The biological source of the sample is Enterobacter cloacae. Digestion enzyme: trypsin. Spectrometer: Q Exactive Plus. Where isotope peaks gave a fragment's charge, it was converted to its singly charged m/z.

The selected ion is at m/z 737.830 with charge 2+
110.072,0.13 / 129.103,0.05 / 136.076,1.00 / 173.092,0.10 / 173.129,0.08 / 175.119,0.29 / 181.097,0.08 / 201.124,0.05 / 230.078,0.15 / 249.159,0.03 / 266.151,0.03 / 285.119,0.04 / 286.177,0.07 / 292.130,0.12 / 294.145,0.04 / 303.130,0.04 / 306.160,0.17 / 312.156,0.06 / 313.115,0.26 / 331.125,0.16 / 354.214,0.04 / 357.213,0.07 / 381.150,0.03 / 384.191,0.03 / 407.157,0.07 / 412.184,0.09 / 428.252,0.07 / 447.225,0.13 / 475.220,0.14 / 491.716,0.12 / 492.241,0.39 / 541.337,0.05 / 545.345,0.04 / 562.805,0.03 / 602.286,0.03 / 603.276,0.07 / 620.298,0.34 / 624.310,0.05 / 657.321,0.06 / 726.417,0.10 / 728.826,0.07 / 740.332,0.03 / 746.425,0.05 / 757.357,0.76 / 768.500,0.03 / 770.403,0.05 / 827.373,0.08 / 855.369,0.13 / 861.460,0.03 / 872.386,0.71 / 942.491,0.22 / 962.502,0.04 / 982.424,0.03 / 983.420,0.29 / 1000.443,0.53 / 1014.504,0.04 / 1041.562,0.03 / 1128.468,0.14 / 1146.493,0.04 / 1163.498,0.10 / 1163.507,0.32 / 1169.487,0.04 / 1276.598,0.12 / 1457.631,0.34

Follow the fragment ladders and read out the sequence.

The precursor is at m/z 737.830, its charge is 2+, and its neutral mass is 1473.645 Da.

y ladder from the C-terminus, baseline water + proton = 19.018:
y1 175.119: +156.101 = R
y2 306.160: +131.041 = M
y3 492.241: +186.081 = W
y4 620.298: +128.057 = Q
y5 757.357: +137.059 = H
y6 872.386: +115.029 = D
y7 1000.443: +128.057 = Q
y8 1163.507: +163.064 = Y
y9 1276.598: +113.091 = L/I
The gap from the last y ion to the whole peptide (MH+) is 198.05, which corresponds to an open gap

Stepping through the b ions from the N-terminus, beginning from a proton (1.007):
b(n) 312.156: +311.149 = an open gap
b(n) 475.220: +163.064 = Y
b(n) 603.276: +128.056 = Q
b(n) 855.369: +252.093 = a gap, perhaps D + H
b(n) 983.420: +128.051 = Q
Mass difference, last b ion to MH+ minus H2O: 473.22 = an open gap

Reading, N- to C-terminus: [198.05]LYQDHQWMR (unresolved stretches are given as masses). Each L may be isoleucine.

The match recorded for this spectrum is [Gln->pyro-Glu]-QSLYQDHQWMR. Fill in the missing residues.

[Gln->pyro-Glu]-QS weighs 198.064, for the gap of 198.05.
Whole peptide: calculated 1473.646 Da, measured 1473.645.

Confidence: secure, 99%
Peak annotations:
175.12 → y1 +R
306.16 → y2 +M
492.24 → y3 +W
620.30 → y4 +Q
757.36 → y5 +H
872.39 → y6 +D
1000.44 → y7 +Q
1163.51 → y8 +Y
1276.60 → y9 +L
312.16 → b3 +[Gln->pyro-Glu]-QSL
475.22 → b4 +Y
603.28 → b5 +Q
855.37 → b7 +DH
983.42 → b8 +Q
602.29 → y4-18
740.33 → y5-17
982.42 → y7-18
491.72 → y7-18^2+
294.15 → b3-18
447.23 → a4
827.37 → a7
728.83 → prec-18^2+
173.13 → SL-28 internal
201.12 → SL internal
292.13 → YQ internal
381.15 → QDH internal
407.16 → YQD internal
110.07 → Imm-H
136.08 → Imm-Y